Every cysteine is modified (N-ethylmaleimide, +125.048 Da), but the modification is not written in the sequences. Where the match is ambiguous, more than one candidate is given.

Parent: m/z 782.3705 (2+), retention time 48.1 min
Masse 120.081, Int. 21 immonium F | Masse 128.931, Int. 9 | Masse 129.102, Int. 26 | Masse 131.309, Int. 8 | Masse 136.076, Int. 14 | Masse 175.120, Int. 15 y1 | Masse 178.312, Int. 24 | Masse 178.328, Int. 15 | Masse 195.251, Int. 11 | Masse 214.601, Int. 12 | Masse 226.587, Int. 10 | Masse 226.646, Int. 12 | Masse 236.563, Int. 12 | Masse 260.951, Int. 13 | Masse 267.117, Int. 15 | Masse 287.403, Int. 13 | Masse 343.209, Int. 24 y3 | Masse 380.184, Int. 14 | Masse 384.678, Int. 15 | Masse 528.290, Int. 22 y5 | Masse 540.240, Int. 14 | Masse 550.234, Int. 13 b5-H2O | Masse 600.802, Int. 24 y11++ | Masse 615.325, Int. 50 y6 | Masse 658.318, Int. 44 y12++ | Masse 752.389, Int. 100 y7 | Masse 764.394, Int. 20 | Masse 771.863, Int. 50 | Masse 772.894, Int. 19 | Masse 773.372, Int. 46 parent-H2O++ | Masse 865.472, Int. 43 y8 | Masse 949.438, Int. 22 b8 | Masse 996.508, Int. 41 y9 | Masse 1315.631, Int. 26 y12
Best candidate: FTDGFMLHSGQPAR
Certainty: 0.99
Formula: C69H102N20O20S
Mass error: -2.3 ppm
Observed mass: 1562.726 Da

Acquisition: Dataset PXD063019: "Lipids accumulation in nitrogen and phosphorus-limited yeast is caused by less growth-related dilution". Species in the dataset: Yarrowia lipolytica and Rhodotorula toruloides. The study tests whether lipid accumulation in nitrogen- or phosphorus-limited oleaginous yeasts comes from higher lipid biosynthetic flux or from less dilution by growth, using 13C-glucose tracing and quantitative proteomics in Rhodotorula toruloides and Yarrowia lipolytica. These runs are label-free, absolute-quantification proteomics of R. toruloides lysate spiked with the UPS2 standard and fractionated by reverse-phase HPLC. Experimental condition: strain: IFO0880; material: cells; method: label-free data-dependent acquisition, Orbitrap Fusion Lumos. Digestion of the proteins employed trypsin. Peptides were fragmented with HCD.